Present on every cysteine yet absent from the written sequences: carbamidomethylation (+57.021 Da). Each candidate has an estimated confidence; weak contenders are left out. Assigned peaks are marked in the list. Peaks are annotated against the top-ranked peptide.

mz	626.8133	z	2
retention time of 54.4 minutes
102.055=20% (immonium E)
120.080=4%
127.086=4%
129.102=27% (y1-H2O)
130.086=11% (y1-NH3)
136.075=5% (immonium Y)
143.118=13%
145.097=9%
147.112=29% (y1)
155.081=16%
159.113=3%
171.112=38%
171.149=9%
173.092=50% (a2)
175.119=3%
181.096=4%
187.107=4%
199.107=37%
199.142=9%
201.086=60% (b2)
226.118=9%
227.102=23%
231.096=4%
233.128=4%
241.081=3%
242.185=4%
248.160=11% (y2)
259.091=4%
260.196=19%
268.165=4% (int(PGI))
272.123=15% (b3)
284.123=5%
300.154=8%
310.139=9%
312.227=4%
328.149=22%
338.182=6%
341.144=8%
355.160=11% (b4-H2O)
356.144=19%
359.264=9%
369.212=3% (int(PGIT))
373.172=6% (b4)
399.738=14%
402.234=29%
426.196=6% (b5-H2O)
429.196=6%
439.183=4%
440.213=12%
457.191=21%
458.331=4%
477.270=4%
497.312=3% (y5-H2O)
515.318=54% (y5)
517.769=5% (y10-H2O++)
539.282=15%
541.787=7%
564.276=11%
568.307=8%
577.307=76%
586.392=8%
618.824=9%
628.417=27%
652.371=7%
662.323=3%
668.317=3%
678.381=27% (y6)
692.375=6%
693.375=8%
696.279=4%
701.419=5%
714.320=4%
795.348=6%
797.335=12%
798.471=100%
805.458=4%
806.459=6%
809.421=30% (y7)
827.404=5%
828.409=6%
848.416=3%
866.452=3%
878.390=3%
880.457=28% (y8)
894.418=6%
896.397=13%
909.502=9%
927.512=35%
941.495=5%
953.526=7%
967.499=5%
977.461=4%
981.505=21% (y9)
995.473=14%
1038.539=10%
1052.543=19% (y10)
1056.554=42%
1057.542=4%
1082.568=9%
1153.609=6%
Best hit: AEATAMYPGITK
Reliability: 99%
PTMs: none
Elemental formula: C55H89N13O18S
Cleavages seen: 8 of 11
Source protein: Small ribosomal subunit protein bS20 (rpsT, A0A3E4IPG9)
Taxon: Bacteroides intestinalis
Precursor neutral mass: 1251.612 Da
Residues whose order the peaks leave open: A1-E2, P8-I10
Looks chimeric with: AVEFLKPEYR (2+), giving b2 171.112, y1 175.119, b3 300.154, y2 338.182, y4 564.276, y5 692.375, y6 805.458

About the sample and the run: Peptides were produced with trypsin as the protease. How were the spectra acquired? On Orbitrap Exploris 480, using HCD.